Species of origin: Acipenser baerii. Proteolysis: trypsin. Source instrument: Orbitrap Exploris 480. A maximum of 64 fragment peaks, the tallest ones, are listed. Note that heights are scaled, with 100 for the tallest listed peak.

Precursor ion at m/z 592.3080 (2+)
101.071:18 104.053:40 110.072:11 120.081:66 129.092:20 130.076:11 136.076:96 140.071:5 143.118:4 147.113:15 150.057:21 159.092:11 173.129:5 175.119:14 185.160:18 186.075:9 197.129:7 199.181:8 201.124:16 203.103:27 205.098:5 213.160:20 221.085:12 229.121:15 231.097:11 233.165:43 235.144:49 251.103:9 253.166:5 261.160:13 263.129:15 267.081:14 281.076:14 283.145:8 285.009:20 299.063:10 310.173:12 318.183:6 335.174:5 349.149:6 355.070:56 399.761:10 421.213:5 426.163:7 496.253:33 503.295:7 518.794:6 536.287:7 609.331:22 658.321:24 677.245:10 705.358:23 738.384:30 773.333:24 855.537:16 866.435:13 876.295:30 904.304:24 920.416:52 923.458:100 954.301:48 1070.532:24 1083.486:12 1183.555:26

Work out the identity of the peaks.
175.119: y1 +R, 496.253: y4 +SFS, 609.331: y5 +I, 738.384: y6 +E, 866.435: y7 +Q, 923.458: y8 +G, 1070.532: y9 +F, 261.160: b2 +LF, 318.183: b3 +G, 233.165: a2, 101.071: immonium Q, 120.081: immonium F

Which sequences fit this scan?
LFGQEISFSR
Assignment confidence: confident
Close rivals: n/a

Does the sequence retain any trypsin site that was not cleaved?
None were missed.

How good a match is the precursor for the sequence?
Using the theoretical m/z of 592.3089, one obtains an error of -1.6 ppm.